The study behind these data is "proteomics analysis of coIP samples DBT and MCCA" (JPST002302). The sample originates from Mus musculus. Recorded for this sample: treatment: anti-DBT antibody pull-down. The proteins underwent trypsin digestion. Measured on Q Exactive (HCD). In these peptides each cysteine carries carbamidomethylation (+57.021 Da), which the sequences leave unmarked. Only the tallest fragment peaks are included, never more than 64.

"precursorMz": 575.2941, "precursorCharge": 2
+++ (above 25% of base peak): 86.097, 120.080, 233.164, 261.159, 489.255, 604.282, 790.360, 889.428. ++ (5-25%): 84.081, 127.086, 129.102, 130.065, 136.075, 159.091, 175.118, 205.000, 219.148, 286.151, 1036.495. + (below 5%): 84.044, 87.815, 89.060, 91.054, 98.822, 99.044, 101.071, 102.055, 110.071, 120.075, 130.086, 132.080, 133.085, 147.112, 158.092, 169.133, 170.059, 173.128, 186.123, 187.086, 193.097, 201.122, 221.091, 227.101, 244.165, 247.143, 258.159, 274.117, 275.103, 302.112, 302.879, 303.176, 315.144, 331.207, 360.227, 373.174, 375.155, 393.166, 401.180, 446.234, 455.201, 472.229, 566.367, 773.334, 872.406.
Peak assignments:
| m/z | ion |
|---|---|
| 175.118 | y1 +R |
| 303.176 | y2 +Q |
| 489.255 | y3 +W |
| 604.282 | y4 +D |
| 790.360 | y5 +W |
| 889.428 | y6 +V |
| 1036.495 | y7 +F |
| 261.159 | b2 +IF |
| 360.227 | b3 +V |
| 158.092 | y1-NH3 |
| 286.151 | y2-NH3 |
| 472.229 | y3-NH3 |
| 773.334 | y5-NH3 |
| 872.406 | y6-NH3 |
| 233.164 | a2 |
| 219.148 | internal FV-CO |
| 247.143 | internal FV |
| 274.117 | internal WD-CO |
| 302.112 | internal WD |
| 315.144 | internal WQ |
| 401.180 | internal VWD |
| 84.044 | imm Q-NH3 |
| 86.097 | imm L/I |
| 101.071 | imm Q |
| 120.080 | imm F |
| 159.091 | imm W |
Best hit: IFVWDWQR
Estimated probability: 0.99
Mods: none
Formula: C57H76N14O12
Cleavages seen: 7 of 7
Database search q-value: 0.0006